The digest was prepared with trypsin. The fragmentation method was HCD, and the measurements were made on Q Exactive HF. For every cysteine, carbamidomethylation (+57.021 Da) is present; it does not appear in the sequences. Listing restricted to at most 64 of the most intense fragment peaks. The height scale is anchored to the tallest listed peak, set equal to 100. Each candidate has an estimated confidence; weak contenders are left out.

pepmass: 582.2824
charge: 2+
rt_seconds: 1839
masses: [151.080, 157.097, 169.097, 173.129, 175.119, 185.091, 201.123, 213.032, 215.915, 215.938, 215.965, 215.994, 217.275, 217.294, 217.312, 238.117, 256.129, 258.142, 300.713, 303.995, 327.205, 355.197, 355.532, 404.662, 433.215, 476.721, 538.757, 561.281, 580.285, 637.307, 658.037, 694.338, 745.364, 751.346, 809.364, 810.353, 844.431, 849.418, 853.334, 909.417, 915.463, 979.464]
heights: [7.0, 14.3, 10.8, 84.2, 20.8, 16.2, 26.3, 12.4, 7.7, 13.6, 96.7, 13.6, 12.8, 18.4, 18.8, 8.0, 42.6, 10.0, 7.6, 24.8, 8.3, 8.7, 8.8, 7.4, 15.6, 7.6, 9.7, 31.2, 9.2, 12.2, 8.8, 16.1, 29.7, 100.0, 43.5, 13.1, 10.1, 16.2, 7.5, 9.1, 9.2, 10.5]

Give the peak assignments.
mz,ion
157.097,a2
175.119,y1
185.091,b2
238.117,b3-H2O
256.129,b3
327.205,a4
355.197,b4
561.281,y5
745.364,y7-CH4SO
809.364,y7
844.431,y8-CH4SO
979.464,y9

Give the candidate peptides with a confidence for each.
#1 SPAVTM[Oxidation]PTMGR (near certain)

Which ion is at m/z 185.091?
m/z: 185.091 | Ion: b2 | Description: the first 2 residues (SP), charge 1+